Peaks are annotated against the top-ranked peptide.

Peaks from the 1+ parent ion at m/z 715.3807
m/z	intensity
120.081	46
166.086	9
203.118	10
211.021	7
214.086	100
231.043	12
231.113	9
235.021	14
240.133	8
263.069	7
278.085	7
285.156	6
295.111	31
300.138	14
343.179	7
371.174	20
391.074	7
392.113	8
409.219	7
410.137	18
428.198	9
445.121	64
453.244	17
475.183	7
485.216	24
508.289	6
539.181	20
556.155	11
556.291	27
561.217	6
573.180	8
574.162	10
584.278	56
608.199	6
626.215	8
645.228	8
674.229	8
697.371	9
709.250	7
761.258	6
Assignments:
300.138	b3
371.174	b4
428.198	b5
485.216	b6
584.278	b7
343.179	a4
556.291	a7
697.371	parent-18
What it could be:
1. MPAAGGVL (0.50)
2. PAMQGVI (0.45)
Observed mass: 714.373 Da

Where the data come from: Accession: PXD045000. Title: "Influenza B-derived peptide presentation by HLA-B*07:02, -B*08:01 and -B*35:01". In terms of species, the sample is from Homo sapiens. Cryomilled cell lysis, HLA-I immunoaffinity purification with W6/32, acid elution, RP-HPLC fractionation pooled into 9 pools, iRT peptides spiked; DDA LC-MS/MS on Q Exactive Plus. Sample details: strain: C1R.B*07:02; material: B-lymphoblastoid cells; genotype: transfected with HLA-B*07:02; treatment: uninfected; extract: HLA class I peptides immunopurified with W6/32 antibody; fraction: pool 5. Protease treatment was omitted before the peptides were measured.